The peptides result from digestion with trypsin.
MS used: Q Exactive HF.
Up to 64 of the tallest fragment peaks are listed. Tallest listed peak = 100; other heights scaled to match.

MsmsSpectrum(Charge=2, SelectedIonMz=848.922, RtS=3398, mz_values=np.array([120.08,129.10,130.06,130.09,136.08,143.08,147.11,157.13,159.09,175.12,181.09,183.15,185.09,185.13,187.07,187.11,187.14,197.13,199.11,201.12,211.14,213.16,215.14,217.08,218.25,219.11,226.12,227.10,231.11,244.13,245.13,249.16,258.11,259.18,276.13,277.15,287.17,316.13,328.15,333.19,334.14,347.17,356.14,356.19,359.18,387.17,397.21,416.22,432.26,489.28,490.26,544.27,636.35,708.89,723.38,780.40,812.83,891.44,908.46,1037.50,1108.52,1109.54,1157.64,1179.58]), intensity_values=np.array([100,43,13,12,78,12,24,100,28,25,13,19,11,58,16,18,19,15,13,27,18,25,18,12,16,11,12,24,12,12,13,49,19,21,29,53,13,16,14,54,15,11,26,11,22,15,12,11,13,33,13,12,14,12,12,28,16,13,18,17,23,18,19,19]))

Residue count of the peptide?
Number of residues: 16.

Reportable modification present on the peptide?
No modification to report.

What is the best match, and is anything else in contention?
ALEGFAAEQGSFGVWK [99%]

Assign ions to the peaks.
120.08 Imm-F, 129.10 y1-H2O+, 130.09 y1-NH3+, 147.11 y1+, 157.13 a2+, 159.09 Imm-W, 185.13 b2+, 276.13 GFA internal, 316.13 EGF-H2O internal, 333.19 y2+, 334.14 EGF internal, 347.17 GFAA internal, 432.26 y3+, 489.28 y4+, 636.35 y5+, 723.38 y6+, 780.40 y7+, 891.44 y8-NH3+, 908.46 y8+, 1037.50 y9+, 1179.58 y11+